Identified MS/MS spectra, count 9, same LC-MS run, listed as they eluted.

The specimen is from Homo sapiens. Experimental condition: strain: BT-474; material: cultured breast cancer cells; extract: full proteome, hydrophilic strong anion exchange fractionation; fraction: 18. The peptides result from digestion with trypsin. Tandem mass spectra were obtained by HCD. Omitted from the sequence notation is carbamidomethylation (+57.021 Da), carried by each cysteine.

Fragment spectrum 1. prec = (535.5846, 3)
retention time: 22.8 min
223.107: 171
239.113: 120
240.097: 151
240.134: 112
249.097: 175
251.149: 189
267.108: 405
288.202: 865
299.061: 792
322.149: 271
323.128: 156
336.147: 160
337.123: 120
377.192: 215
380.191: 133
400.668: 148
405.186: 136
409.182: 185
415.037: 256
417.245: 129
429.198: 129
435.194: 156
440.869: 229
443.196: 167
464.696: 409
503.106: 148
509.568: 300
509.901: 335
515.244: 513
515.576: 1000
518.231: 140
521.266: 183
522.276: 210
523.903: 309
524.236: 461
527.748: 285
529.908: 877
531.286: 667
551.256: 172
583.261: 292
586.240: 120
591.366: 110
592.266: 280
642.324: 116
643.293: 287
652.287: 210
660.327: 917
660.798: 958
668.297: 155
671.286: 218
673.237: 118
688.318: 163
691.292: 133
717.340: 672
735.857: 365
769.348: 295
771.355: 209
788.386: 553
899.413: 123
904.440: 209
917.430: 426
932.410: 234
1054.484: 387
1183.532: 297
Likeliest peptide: (carb)-QIHEHEQENELR
Reliability: 99%
Calculated mass: 1603.7339 Da
Error: -1.2 ppm
Bonds covered: 10 of 11
Fragment matches: 288.20 y2 +LR; 417.25 y3 +E; 531.29 y4 +N; 660.33 y5 +E; 788.39 y6 +Q; 917.43 y7 +E; 1054.48 y8 +H; 527.75 y8++; 1183.53 y9 +E; 592.27 y9++; 660.80 y10++ +H; 440.87 y10+++; 717.34 y11++ +I; 551.26 b4; 688.32 b5 +H; 409.18 b6++ +E; 642.32 y5-H2O; 771.36 y6-NH3; 899.41 y7-H2O; 583.26 y9-H2O++; 652.29 y10-NH3++; 405.19 b3-NH3; 671.29 b5-NH3; 336.15 b5-NH3++; 400.67 b6-NH3++; 464.70 b7-NH3++; 586.24 b9-NH3++; 529.91 prec-NH3+++; 239.11 internal HE-CO; 249.10 internal HE-H2O; 251.15 internal IH; 267.11 internal HE; 380.19 internal IHE

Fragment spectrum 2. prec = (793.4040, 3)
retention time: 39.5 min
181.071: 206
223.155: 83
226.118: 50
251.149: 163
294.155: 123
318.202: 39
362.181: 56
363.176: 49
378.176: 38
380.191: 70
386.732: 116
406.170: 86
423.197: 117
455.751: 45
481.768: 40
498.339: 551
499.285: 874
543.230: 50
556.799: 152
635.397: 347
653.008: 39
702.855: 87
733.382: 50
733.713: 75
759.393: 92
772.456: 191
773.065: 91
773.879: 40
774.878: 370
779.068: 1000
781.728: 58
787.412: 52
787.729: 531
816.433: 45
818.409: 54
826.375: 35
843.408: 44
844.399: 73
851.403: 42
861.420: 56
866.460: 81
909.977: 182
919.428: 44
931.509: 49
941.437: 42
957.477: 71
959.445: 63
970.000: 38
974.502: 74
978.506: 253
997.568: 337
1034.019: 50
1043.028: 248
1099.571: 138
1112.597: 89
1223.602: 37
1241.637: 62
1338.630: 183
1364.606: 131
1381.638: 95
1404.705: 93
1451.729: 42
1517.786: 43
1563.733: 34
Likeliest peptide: (carb)-HLEHSTIIYEDPQHHPLLR
Reliability: 99%
Calculated mass: 2377.1927 Da
Error: -1.1 ppm
Bonds covered: 13 of 18
Fragment matches: 498.34 y4; 635.40 y5 +H; 318.20 y5++; 772.46 y6 +H; 386.73 y6++; 997.57 y8 +PQ; 499.29 y8++; 1112.60 y9 +D; 556.80 y9++; 1241.64 y10 +E; 1404.71 y11 +Y; 702.86 y11++; 1517.79 y12 +I; 759.39 y12++; 866.46 y14++ +TI; 909.98 y15++ +S; 978.51 y16++ +H; 1043.03 y17++ +E; 1099.57 y18++ +L; 733.38 y18+++; 181.07 b1 +(carb)-H; 294.16 b2 +L; 423.20 b3 +E; 861.42 b7; 974.50 b8 +I; 1381.64 b11 +YED; 970.00 y16-NH3++; 1034.02 y17-H2O++; 843.41 b7-H2O; 787.73 prec-NH3+++; 226.12 internal PQ; 362.18 internal LEH-H2O; 363.18 internal PQH; 380.19 internal LEH; 733.71 y18+++ iso1

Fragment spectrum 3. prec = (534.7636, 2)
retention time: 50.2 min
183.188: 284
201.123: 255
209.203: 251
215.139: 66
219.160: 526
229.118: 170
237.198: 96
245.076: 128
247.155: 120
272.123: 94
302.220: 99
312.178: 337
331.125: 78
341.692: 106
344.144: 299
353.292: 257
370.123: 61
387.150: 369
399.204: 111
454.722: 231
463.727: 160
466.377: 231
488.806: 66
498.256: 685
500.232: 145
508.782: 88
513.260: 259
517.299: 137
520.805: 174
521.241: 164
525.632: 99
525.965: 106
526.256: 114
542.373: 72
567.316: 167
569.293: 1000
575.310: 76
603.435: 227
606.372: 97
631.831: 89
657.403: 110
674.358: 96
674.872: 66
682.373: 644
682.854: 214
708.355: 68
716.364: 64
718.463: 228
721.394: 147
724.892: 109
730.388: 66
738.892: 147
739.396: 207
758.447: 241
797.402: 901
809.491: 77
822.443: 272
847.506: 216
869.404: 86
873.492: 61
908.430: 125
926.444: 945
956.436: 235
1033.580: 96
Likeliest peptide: (carb)-VEDLAWHR
Reliability: 99%
Calculated mass: 1067.5148 Da
Error: -2.1 ppm
Bonds covered: 6 of 7
Fragment matches: 312.18 y2 +HR; 498.26 y3 +W; 569.29 y4 +A; 682.37 y5 +L; 341.69 y5++; 797.40 y6 +D; 399.20 y6++; 926.44 y7 +E; 463.73 y7++; 272.12 b2 +(carb)-VE; 387.15 b3 +D; 500.23 b4 +L; 908.43 y7-H2O; 454.72 y7-H2O++; 201.12 internal DL-CO; 229.12 internal DL; 245.08 internal ED

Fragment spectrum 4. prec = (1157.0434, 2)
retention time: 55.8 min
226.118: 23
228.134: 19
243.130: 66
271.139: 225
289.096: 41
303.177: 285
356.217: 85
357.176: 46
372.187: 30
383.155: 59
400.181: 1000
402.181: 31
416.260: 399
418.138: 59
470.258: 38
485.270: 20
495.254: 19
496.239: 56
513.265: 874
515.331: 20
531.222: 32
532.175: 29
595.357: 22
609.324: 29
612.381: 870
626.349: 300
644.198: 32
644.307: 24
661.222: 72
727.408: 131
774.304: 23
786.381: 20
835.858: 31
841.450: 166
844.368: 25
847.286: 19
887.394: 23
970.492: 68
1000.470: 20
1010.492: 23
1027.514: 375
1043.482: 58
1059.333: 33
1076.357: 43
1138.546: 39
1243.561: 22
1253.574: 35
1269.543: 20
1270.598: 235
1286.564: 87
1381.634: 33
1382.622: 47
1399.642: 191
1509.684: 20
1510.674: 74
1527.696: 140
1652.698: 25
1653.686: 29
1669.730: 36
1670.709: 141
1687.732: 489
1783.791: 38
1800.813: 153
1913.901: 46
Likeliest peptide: (carb)-NIELICQENEGENDPVLQR
Reliability: 99%
Calculated mass: 2312.0703 Da
Error: +0.8 ppm
Bonds covered: 15 of 18
Fragment matches: 303.18 y2 +QR; 416.26 y3 +L; 515.33 y4 +V; 612.38 y5 +P; 727.41 y6 +D; 841.45 y7 +N; 970.49 y8 +E; 1027.51 y9 +G; 1270.60 y11 +NE; 1399.64 y12 +E; 1527.70 y13 +Q; 1687.73 y14 +C; 844.37 y14++; 1800.81 y15 +I; 1913.90 y16 +L; 271.14 b2 +(carb)-NI; 400.18 b3 +E; 513.27 b4 +L; 626.35 b5 +I; 786.38 b6 +C; 1043.48 b8 +QE; 1286.56 b10 +NE; 595.36 y5-NH3; 1010.49 y9-NH3; 1138.55 y10-H2O; 1253.57 y11-NH3; 1381.63 y12-H2O; 1382.62 y12-NH3; 1509.68 y13-H2O; 1510.67 y13-NH3; 1669.73 y14-H2O; 1670.71 y14-NH3; 835.86 y14-NH3++; 1783.79 y15-NH3; 383.16 b3-NH3; 495.25 b4-H2O; 496.24 b4-NH3; 609.32 b5-NH3; 1269.54 b10-NH3; 372.19 a3; 485.27 a4; 289.10 internal CQ; 356.22 internal IEL; 402.18 internal ICQ; 418.14 internal CQE; 531.22 internal ICQE

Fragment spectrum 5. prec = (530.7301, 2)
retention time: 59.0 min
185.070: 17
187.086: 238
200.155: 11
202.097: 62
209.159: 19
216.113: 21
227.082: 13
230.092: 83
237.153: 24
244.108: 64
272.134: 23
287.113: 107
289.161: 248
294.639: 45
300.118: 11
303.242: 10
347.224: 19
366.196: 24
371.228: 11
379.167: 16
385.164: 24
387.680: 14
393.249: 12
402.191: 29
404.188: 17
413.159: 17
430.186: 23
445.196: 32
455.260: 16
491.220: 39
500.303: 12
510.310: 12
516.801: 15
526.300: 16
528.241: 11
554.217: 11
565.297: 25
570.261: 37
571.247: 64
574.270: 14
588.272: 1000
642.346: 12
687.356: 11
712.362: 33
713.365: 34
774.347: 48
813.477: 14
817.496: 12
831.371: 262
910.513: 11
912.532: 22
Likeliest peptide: (carb)-WGWPSDNR
Reliability: 99%
Calculated mass: 1059.4522 Da
Error: -6.2 ppm
Bonds covered: 6 of 7
Fragment matches: 289.16 y2 +NR; 404.19 y3 +D; 491.22 y4 +S; 588.27 y5 +P; 294.64 y5++; 774.35 y6 +W; 387.68 y6++; 831.37 y7 +G; 230.09 b1 +(carb)-W; 287.11 b2 +G; 272.13 y2-NH3; 570.26 y5-H2O; 571.25 y5-NH3; 379.17 y6-NH3++; 202.10 a1; 445.20 a3; 216.11 internal GW-CO; 244.11 internal GW; 300.12 internal PSD

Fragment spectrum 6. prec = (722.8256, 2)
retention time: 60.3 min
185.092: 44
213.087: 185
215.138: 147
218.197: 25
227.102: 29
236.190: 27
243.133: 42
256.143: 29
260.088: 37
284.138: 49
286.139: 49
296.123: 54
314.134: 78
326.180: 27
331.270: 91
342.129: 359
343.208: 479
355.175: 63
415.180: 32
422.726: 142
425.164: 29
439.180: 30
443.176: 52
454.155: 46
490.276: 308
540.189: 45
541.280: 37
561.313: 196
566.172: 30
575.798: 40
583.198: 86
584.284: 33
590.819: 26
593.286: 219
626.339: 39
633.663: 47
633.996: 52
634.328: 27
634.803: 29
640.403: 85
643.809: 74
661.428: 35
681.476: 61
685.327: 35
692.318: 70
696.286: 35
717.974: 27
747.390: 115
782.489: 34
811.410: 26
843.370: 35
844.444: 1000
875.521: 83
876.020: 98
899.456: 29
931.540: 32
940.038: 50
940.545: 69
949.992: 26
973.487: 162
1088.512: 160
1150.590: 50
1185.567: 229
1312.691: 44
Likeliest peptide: (carb)-DTPDEPWAFPAR
Reliability: 99%
Calculated mass: 1443.6419 Da
Error: -3.6 ppm
Bonds covered: 9 of 11
Fragment matches: 343.21 y3 +PAR; 490.28 y4 +F; 561.31 y5 +A; 747.39 y6 +W; 844.44 y7 +P; 422.73 y7++; 973.49 y8 +E; 1088.51 y9 +D; 1185.57 y10 +P; 593.29 y10++; 643.81 y11++ +T; 260.09 b2 +(carb)-DT; 326.18 y3-NH3; 584.28 y10-H2O++; 634.80 y11-H2O++; 454.16 b4-H2O; 583.20 b5-H2O; 185.09 internal PD-CO; 213.09 internal PD; 227.10 internal EP; 256.14 internal PW-CO; 284.14 internal PW; 296.12 internal TPD-H2O; 314.13 internal TPD; 342.13 internal PDE; 355.18 internal PWA; 439.18 internal PDEP; 443.18 internal TPDE

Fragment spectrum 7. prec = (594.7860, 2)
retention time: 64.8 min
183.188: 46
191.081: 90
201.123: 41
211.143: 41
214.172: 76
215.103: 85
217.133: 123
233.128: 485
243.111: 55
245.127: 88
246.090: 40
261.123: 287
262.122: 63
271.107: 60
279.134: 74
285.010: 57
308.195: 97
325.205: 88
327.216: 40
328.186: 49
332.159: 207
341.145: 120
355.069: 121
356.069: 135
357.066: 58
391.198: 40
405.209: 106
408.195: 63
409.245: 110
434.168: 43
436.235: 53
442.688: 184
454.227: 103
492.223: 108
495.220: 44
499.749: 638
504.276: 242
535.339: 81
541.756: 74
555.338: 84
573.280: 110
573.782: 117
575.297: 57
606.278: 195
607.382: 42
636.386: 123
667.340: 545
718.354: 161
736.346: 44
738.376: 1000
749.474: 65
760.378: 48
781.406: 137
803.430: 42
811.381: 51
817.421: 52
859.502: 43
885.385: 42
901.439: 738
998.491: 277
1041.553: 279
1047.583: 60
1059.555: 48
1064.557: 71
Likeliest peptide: (carb)-FPYAYVTER
Reliability: 99%
Calculated mass: 1187.5611 Da
Error: -3.1 ppm
Bonds covered: 6 of 8
Fragment matches: 405.21 y3 +TER; 504.28 y4 +V; 667.34 y5 +Y; 738.38 y6 +A; 901.44 y7 +Y; 998.49 y8 +P; 499.75 y8++; 191.08 b1 +(carb)-F; 201.12 internal VT; 233.13 internal PY-CO; 261.12 internal PY; 332.16 internal PYA; 495.22 internal PYAY

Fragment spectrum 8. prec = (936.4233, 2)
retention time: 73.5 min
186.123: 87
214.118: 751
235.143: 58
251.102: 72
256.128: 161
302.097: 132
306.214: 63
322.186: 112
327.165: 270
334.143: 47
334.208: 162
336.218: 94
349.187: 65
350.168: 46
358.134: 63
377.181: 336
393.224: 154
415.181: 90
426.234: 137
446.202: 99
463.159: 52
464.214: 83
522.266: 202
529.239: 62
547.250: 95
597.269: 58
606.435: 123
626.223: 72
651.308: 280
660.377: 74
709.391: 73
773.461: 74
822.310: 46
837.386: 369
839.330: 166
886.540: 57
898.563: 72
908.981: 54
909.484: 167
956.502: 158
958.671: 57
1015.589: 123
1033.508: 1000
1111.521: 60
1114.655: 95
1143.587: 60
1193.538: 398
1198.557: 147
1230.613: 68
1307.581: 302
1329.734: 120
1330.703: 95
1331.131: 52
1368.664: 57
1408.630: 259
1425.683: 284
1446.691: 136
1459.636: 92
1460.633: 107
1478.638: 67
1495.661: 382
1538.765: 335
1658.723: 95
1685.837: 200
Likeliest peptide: (carb)-AVYSTNCPVWEEAFR
Reliability: 99%
Calculated mass: 1870.8308 Da
Error: +0.6 ppm
Bonds covered: 11 of 14
Fragment matches: 322.19 y2 +FR; 393.22 y3 +A; 522.27 y4 +E; 651.31 y5 +E; 837.39 y6 +W; 1033.51 y8 +PV; 1193.54 y9 +C; 597.27 y9++; 1307.58 y10 +N; 1408.63 y11 +T; 1495.66 y12 +S; 1658.72 y13 +Y; 214.12 b2 +(carb)-AV; 377.18 b3 +Y; 464.21 b4 +S; 839.33 b7 +TNC; 1478.64 y12-NH3; 446.20 b4-H2O; 547.25 b5-H2O; 822.31 b7-NH3; 186.12 a2; 349.19 a3; 251.10 internal YS; 350.17 internal VYS; 463.16 internal STNC

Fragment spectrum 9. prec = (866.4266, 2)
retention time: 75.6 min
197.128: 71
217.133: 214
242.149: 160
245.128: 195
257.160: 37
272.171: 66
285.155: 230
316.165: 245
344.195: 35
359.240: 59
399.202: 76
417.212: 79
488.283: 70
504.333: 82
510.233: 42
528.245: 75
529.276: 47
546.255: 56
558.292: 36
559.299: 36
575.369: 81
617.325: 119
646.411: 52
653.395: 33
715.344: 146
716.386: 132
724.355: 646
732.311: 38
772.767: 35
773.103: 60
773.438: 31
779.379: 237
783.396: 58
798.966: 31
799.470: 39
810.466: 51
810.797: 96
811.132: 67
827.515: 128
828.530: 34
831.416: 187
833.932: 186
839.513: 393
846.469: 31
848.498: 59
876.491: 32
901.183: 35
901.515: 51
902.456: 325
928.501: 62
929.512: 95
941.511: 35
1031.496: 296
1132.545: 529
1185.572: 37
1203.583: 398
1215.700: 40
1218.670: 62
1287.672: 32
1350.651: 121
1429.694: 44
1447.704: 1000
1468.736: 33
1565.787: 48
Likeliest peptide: (carb)-LQPFATEADVEEALR
Reliability: 99%
Calculated mass: 1730.8475 Da
Error: -5.1 ppm
Bonds covered: 11 of 14
Fragment matches: 359.24 y3 +ALR; 488.28 y4 +E; 617.33 y5 +E; 716.39 y6 +V; 831.42 y7 +D; 902.46 y8 +A; 1031.50 y9 +E; 1132.55 y10 +T; 1203.58 y11 +A; 1350.65 y12 +F; 1447.70 y13 +P; 724.36 y13++; 285.16 b2 +(carb)-LQ; 529.28 b4 +PF; 1185.57 y11-H2O; 1429.69 y13-H2O; 715.34 y13-H2O++; 779.38 y14-H2O++; 257.16 a2; 217.13 internal PF-CO; 245.13 internal PF; 316.17 internal PFA; 417.21 internal PFAT; 546.26 internal PFATE